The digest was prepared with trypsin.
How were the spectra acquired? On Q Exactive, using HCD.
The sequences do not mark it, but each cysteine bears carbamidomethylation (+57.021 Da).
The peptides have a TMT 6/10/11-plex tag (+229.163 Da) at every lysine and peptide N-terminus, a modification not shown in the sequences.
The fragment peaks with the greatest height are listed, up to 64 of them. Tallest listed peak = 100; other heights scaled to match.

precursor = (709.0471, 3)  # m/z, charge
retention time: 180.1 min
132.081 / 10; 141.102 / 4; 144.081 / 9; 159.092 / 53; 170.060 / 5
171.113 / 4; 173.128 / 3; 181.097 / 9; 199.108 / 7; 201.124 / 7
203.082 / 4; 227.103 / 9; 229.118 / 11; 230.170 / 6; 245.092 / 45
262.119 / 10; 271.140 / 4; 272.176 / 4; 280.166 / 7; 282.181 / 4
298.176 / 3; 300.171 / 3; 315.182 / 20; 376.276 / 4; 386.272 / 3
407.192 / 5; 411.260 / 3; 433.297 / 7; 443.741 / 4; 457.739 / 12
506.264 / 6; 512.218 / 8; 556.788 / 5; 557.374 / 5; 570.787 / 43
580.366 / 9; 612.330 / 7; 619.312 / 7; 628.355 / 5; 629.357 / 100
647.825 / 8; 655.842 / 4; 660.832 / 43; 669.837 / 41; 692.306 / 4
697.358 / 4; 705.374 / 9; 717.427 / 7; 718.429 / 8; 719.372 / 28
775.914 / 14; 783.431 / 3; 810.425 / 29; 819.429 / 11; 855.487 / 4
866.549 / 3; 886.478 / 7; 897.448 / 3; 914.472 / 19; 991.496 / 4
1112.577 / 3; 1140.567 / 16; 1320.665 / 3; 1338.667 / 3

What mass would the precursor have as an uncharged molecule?
2124.119 Da [(m/z − 1.00728) × 3].

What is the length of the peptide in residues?
18 residues.

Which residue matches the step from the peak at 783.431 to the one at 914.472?
With a residue mass of 131.040, methionine (M) matches the gap of 131.041.

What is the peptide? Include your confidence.
* RGADPGMPEPTVLSLLWG (prob. 99%)

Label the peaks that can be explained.
imm(W) (159.092), internal PT-CO (171.113), internal TV-CO (173.128), internal PT-H2O (181.097), internal PT (199.108), internal TV (201.124), internal PE (227.103), cleaved tag (230.170), y_2 (262.119), internal LW-CO (272.176), internal PTV-H2O (280.166), internal PTV (298.176), internal LW (300.171), b_4^2 (315.182), b_1 (386.272), internal PTVL (411.260), b_7^2 (457.739), b_8^2 (506.264), internal PGMPE (512.218), b_9^2 (570.787), b_4-NH3 (612.330), b_10^2 (619.312), b_4 (629.357), b_11-H2O^2 (660.832), b_11^2 (669.837), b_12^2 (719.372), b_13^2 (775.914), b_6 (783.431), b_14-H2O^2 (810.425), b_14^2 (819.429), a_7 (886.478), b_7-NH3 (897.448), b_7 (914.472), a_9 (1112.577), b_9 (1140.567), b_11-H2O (1320.665), b_11 (1338.667)

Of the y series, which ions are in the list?
y2.

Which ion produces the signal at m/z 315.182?
Assignment for m/z 315.182: b_4^2, i.e. the first 4 residues (RGAD), charge 2+.

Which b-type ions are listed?
b1, b4, b6, b7, b8, b9, b10, b11, b12, b13 and b14.

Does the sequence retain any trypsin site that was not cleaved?
1, located after R1.